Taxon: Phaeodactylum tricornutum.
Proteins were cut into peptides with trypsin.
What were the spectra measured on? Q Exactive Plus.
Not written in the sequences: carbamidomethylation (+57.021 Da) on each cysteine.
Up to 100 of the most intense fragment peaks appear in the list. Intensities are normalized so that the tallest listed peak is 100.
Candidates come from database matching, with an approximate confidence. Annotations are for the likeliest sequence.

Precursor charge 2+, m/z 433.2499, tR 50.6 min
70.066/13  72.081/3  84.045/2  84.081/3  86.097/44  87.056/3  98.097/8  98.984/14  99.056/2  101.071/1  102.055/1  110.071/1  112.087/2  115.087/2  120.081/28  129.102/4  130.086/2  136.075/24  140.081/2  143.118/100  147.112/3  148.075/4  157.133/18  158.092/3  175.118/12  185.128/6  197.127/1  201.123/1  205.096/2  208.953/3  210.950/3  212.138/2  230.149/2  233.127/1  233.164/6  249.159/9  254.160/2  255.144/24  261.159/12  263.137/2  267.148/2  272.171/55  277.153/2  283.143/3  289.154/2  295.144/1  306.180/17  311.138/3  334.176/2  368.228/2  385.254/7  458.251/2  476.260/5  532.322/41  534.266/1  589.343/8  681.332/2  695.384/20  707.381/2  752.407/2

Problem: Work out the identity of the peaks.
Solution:
- y_1 +R, 175.118
- y_2 +P, 272.171
- y_4 +GF, 476.260
- y_5 +L, 589.343
- y_6 +Y, 752.407
- b_2 +LY, 277.153
- y_1-NH3, 158.092
- y_2-H2O, 254.160
- y_2-NH3, 255.144
- y_4-H2O, 458.251
- a_2, 249.159
- internal GF, 205.096
- internal YLG, 334.176
- imm P, 70.066
- imm L/I, 86.097
- imm R-NH3, 112.087
- imm F, 120.081
- imm Y, 136.075

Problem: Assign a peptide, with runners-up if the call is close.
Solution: LYLGFPR (confident)

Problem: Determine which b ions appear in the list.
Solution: b2.

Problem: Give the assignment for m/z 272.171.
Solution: The peak at m/z 272.171 comes from y_2, that is, the last 2 residues (PR), charge 1+.